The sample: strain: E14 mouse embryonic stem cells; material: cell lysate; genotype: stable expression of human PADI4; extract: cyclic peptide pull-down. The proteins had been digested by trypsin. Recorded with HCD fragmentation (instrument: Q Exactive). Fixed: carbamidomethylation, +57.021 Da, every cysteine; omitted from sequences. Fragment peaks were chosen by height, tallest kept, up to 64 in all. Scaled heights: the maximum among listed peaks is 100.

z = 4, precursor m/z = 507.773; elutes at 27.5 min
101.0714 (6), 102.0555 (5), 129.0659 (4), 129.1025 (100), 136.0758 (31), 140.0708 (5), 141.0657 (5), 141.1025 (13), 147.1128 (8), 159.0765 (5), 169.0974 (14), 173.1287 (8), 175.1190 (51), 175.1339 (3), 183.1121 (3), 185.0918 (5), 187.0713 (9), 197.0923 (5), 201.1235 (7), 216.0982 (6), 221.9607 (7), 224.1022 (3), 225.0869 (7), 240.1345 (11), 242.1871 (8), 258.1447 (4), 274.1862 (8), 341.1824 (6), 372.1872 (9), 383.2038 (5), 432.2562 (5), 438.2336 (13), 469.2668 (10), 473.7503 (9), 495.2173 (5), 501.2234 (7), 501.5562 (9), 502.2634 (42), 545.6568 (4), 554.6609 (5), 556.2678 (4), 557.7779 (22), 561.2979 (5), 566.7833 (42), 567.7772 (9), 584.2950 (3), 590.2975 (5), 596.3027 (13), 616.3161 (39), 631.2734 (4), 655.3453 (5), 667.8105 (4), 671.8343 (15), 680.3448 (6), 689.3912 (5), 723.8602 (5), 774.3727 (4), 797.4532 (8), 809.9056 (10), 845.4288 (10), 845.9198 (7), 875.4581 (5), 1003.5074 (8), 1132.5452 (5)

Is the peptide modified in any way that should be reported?
Modifications to report: none.

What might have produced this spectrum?
IKPAATSQVEGAGEKEKER (secure)

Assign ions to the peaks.
101.0714 -> imm Q, 102.0555 -> imm E, 129.0659 -> internal GA, 141.1025 -> internal PA-CO, 159.0765 -> internal EG-CO, 169.0974 -> internal PA, 175.1190 -> y1, 187.0713 -> internal EG, 216.0982 -> internal SQ, 240.1345 -> internal PAA, 242.1871 -> b2, 258.1447 -> internal EK, 341.1824 -> internal PAAT, 432.2562 -> y3, 438.2336 -> y7²⁺, 473.7503 -> y8²⁺, 502.2634 -> y9²⁺, 557.7779 -> y10-H2O²⁺, 561.2979 -> y4, 566.7833 -> y10²⁺, 596.3027 -> y17³⁺, 616.3161 -> y11²⁺, 671.8343 -> y12-NH3²⁺, 680.3448 -> y12²⁺, 689.3912 -> y5, 723.8602 -> y13²⁺, 797.4532 -> b8, 809.9056 -> y15²⁺, 845.4288 -> y16²⁺, 875.4581 -> y7, 1003.5074 -> y9, 1132.5452 -> y10

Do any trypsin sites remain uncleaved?
missed=2; after K15 and K17.

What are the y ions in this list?
y1, y3, y4, y5, y7, y8, y9, y10, y11, y12, y13, y15, y16 and y17.

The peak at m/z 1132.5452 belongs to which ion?
m/z 1132.5452 is identified as y10, representing the last 10 residues (EGAGEKEKER), charge 1+.